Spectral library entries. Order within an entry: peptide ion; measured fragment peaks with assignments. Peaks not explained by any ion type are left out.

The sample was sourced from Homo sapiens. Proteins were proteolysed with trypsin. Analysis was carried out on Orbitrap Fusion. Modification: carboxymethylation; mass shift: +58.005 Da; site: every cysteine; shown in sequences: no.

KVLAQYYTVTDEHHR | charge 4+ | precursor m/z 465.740
```
994.486 ... 5 "y(8)"
893.432 ... 6 "y(7)"
794.360 ... 34 "y(6)"
777.341 ... 4 "y(6)-NH3"
703.421 ... 6 "b(6)"
693.308 ... 13 "y(5)"
578.284 ... 17 "y(4)"
540.356 ... 6 "b(5)"
523.327 ... 4 "b(5)-NH3"
497.744 ... 4 "y(8) 2+"
483.190 ... 3 "int(TDEH)"
449.241 ... 13 "y(3)"
447.219 ... 5 "y(7) 2+"
412.294 ... 7 "b(4)"
397.684 ... 13 "y(6) 2+"
341.257 ... 4 "b(3)"
313.188 ... 7 "int(LAQ)"
312.180 ... 13 "y(2)"
280.640 ... 4 "y(4)-H2O 2+"
265.120 ... 3 "int(YT)"
247.109 ... 8 "int(YT-H2O)"
237.125 ... 4 "int(YT-CO)"
201.125 ... 6 "int(TV)"
185.130 ... 3 "int(LA)"
175.120 ... 19 "y(1)"
173.130 ... 32 "int(TV-CO)"
136.077 ... 100 "imm Y"
110.072 ... 15 "imm H"
```
Probability: 99%